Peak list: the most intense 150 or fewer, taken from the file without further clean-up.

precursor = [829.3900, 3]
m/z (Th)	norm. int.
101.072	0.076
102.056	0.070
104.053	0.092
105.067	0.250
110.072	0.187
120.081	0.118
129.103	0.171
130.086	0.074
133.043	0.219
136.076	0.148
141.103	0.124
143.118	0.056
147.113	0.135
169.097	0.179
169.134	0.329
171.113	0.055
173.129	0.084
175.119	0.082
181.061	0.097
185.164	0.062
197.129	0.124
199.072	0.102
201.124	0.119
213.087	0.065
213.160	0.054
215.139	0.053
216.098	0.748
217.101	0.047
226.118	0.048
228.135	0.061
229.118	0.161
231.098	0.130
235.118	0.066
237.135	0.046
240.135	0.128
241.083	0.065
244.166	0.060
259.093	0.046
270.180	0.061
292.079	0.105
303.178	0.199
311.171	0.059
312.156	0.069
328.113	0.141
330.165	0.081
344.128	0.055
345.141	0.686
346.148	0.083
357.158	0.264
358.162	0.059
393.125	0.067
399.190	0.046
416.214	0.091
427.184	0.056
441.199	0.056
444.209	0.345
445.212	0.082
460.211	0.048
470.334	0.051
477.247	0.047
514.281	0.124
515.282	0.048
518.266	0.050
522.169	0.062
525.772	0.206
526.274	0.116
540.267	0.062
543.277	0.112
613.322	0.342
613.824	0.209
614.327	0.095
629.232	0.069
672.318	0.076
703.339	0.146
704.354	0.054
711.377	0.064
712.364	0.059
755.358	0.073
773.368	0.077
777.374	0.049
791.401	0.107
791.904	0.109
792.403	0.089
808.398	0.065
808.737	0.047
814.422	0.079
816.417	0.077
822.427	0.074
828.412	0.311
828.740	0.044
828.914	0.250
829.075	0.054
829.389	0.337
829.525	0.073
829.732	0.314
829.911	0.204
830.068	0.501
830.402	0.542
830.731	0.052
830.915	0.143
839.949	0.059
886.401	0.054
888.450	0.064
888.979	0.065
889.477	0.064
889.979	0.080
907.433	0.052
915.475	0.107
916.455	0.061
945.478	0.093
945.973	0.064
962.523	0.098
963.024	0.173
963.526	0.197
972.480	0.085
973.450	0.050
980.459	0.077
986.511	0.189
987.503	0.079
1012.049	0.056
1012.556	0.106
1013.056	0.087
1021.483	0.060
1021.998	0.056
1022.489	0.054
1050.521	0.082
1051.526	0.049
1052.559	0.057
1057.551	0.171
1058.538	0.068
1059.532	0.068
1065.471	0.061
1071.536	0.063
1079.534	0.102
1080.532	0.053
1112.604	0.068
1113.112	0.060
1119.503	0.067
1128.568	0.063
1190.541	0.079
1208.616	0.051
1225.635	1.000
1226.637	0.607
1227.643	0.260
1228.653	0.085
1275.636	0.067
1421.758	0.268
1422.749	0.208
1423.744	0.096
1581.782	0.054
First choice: SQEVVETMC(cam)PVPAAATSNVHMVK as its M+1 isotope - 90%
PTMs: carbamidomethylation on C9
Calculated monoisotopic mass: 2484.1811 Da
Share of listed intensity explained: 53%
Cleavages seen: 16 of 22
Precursor neutral mass: 2485.148 Da (M+1 peak)
Fragment annotation: 1225.635: y12, 216.098: b2, 345.141: b3, 1226.637: y12 13C, 444.209: b4, 613.322: y12^2, 169.134: internal PV-CO, 1421.758: y14, 357.158: internal C(cam)PV, 1227.643: y12 13C2, 133.043: immonium C(cam), 613.824: y12^2 13C, 986.511: y9, 110.072: immonium H, 169.097: internal PA, 129.103: y1-H2O, 1057.551: y10, 229.118: internal EV, 328.113: b3-NH3, 147.113: y1, 231.098: internal ET, 240.135: internal PAA, 197.129: internal PV, 514.281: y4, 141.103: internal PA-CO, 201.124: internal EV-CO, 543.277: b5, 791.904: y15^2 13C, 915.475: y8, 791.401: y15^2, 292.079: internal MC(cam), 199.072: b2-NH3, 614.327: y12^2 13C2, 104.053: immonium M, 416.214: a4, 792.403: y15^2 13C2, 1228.653: y12 13C3, 445.212: b4 13C, 330.165: internal VET, 814.422: y7, 773.368: b7, 672.318: b6, 101.072: immonium Q, 130.086: y1-NH3, 755.358: b7-H2O, 102.056: immonium E, 312.156: internal VET-H2O, 393.125: internal TMC(cam), 213.087: internal ET-H2O, 711.377: y14^2, 1128.568: y11, 522.169: internal ETMC(cam), 1021.483: y19^2, 358.162: internal C(cam)PV 13C, 311.171: internal PAAA, 427.184: b4-NH3, 886.401: b8-H2O, 1581.782: y15, 907.433: y17^2, 1208.616: y12-NH3, 515.282: a5, 217.101: b2 13C, 237.135: internal VH

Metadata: Sample: Homo sapiens. Recorded for this sample: material: cells; extract: HLA class I bound peptides (immunoprecipitation); fraction: SCX fraction 2. Dissociation method: HCD.